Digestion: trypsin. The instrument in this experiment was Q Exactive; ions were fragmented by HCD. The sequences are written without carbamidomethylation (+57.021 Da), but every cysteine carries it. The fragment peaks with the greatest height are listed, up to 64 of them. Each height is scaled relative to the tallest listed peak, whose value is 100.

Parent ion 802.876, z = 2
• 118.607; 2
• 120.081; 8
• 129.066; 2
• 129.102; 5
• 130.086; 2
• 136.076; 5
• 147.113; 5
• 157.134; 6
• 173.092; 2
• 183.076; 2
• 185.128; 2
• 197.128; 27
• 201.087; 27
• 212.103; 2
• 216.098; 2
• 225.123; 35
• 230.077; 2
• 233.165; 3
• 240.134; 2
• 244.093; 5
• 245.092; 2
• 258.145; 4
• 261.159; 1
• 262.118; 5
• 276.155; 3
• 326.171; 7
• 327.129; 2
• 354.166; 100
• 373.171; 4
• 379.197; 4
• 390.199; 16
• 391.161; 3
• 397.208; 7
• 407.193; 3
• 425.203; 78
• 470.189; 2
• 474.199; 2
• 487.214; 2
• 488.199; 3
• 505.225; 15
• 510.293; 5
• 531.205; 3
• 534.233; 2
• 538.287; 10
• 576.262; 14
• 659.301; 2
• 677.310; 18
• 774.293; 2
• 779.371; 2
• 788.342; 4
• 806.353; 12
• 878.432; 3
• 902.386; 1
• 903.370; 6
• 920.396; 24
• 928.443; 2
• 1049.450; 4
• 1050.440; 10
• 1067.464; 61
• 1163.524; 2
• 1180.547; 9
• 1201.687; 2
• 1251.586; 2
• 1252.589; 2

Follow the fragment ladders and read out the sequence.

The precursor is at m/z 802.876, its charge is 2+, and its neutral mass is 1603.737 Da.

In the y series, reading runs from the C-terminus and begins at water plus a proton (19.018):
y1 147.113: +128.095 = K
y2 276.155: +129.042 = E
y3 390.199: +114.044 = N
y4 505.225: +115.026 = D
y5 576.262: +71.037 = A
y6 677.310: +101.048 = T
y7 806.353: +129.043 = E
y8 920.396: +114.043 = N
y9 1067.464: +147.068 = F
y10 1180.547: +113.083 = L/I
y11 1251.586: +71.039 = A
How far from the last y ion to MH+? 353.16 = a gap of unknown composition

Starting from a proton (1.007), the b series reads from the N-terminus:
b ion 225.123: +224.116 = a gap of unknown composition
b ion 354.166: +129.043 = E
b ion 425.203: +71.037 = A
b ion 538.287: +113.084 = L/I
b ion 928.443: +390.156 = a gap of unknown composition

The steps fix [gap 224.116]EALFNETADNEK, where a mass stands for residues that they leave open. Each L may be isoleucine.

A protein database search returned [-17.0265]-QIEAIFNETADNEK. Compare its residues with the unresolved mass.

- [-17.0265]-QI: calculated 224.116, observed 224.116
Whole peptide: calculated 1603.737 Da, measured 1603.737.

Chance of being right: 0.99
Matched peaks: 354.166 b3, 425.203 b4, 1067.464 y9, 225.123 b2, 201.087 internal EA, 197.128 a2, 920.396 y8, 677.310 y6, 390.199 y3, 505.225 y4, 576.262 y5, 806.353 y7, 1050.440 y9-NH3, 538.287 b5, 1180.547 y10, 120.081 F immonium, 326.171 a3, 397.208 a4, 157.134 internal AI-CO, 903.370 y8-NH3, 510.293 a5, 262.118 internal FN, 244.093 internal NE, 147.113 y1, 129.102 y1-H2O, 1049.450 y9-H2O, 788.342 y7-H2O, 258.145 y2-H2O, 373.171 y3-NH3, 391.161 internal FNE, 276.155 y2, 488.199 y4-NH3, 407.193 b4-H2O, 233.165 internal IF-CO, 130.086 y1-NH3, 173.092 internal TA, 185.128 internal AI, 183.076 internal EA-H2O, 1252.589 y11 isotope, 230.077 internal DN, 1163.524 y10-NH3, 487.214 y4-H2O, 1251.586 y11, 928.443 b8, 659.301 y6-H2O, 534.233 y9²⁺, 216.098 internal NE-CO, 261.159 internal IF, 902.386 y8-H2O